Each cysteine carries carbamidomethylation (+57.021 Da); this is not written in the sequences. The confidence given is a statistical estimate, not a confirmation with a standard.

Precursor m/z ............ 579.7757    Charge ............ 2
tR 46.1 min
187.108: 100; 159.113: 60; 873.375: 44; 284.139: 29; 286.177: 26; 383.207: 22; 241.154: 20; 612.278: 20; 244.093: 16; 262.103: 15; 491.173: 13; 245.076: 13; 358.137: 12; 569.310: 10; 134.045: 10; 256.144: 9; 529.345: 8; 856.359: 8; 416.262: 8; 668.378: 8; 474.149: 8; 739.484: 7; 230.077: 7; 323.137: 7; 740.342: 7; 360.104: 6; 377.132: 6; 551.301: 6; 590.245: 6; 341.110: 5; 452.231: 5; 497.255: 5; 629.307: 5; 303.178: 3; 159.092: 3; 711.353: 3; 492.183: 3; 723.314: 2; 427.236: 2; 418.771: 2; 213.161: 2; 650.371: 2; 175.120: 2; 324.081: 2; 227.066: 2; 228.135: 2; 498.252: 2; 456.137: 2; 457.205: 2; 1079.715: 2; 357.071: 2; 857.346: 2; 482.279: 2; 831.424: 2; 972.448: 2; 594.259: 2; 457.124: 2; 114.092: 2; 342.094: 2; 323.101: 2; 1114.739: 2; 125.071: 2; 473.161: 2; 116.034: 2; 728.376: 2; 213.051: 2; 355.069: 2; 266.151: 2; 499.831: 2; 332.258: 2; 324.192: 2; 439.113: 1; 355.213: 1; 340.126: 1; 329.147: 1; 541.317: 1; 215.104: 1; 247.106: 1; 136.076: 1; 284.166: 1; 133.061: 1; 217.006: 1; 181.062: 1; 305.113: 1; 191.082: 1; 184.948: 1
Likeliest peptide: SVVPWVNDQD (high)
Modifications: none
Elemental formula: C51H75N13O18
Error: +1.3 ppm
Explained intensity: 76%
Protein match: Rabenosyn-5 (RBSN, Q9H1K0)
Measured neutral mass: 1157.537 Da
Order not shown by the fragments: S1-V2, P4-W5
Fragment annotation:
187.108 → b2
159.113 → a2
873.375 → y7
284.139 → internal PW
286.177 → b3
383.207 → internal VPW
612.278 → internal PWVND
244.093 → y2-H2O
262.103 → y2
491.173 → y4
245.076 → y2-NH3
358.137 → internal NDQ
569.310 → b5
134.045 → y1
256.144 → internal PW-CO
668.378 → b6
474.149 → y4-NH3
230.077 → internal ND
740.342 → internal PWVNDQ
360.104 → y3-NH3
377.132 → y3
551.301 → b5-H2O
590.245 → y5
497.255 → internal PWVN
159.092 → W immonium
650.371 → b6-H2O
457.205 → internal VNDQ
482.279 → internal VVPW
972.448 → y8
473.161 → y4-H2O
116.034 → y1-H2O
329.147 → internal VND
541.317 → a5

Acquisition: The material is from Homo sapiens. Method used for fragmentation: HCD.